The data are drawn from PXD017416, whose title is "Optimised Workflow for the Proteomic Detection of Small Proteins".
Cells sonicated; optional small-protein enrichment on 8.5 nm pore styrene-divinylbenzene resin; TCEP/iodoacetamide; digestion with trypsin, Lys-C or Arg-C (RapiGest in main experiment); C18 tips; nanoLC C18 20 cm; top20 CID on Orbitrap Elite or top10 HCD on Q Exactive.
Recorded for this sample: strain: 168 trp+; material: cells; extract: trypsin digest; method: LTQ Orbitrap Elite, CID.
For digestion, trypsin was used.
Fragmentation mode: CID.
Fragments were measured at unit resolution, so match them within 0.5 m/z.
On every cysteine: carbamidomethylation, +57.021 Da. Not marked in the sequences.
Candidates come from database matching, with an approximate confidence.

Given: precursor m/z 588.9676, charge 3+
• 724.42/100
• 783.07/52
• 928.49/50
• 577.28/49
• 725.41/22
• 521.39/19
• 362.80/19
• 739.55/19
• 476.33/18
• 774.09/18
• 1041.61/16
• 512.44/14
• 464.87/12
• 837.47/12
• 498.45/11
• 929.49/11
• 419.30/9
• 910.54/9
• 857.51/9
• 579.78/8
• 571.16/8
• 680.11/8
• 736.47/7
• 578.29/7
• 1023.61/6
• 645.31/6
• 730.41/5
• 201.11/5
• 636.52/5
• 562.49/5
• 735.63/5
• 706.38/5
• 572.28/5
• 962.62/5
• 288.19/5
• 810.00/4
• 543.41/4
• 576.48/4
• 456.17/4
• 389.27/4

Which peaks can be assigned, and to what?
389.27 y3
476.33 y4
577.28 y5
724.42 y6
362.80 y6^2
837.47 y7
419.30 y7^2
1023.61 y9
739.55 y13^2
783.07 y14^2
201.11 b2
288.19 b3
498.45 b5
857.51 b8
928.49 b9
464.87 b9^2
1041.61 b10
521.39 b10^2
645.31 b12^2
810.00 b15^2
706.38 y6-18
730.41 y13-18^2
774.09 y14-18^2
910.54 b9-18
636.52 b12-18^2
680.11 b13-18^2
736.47 b14-18^2
512.44 y9^2 or b10-18^2
578.29 y5 iso1
725.41 y6 iso1
929.49 b9 iso1

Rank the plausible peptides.
SLSPLDEDAIFTSLEK - 99%

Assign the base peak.
The annotation at m/z 724.42 is y6, which stands for the last 6 residues (FTSLEK), charge 1+.

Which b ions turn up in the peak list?
b2, b3, b5, b8, b9, b10, b12 and b15.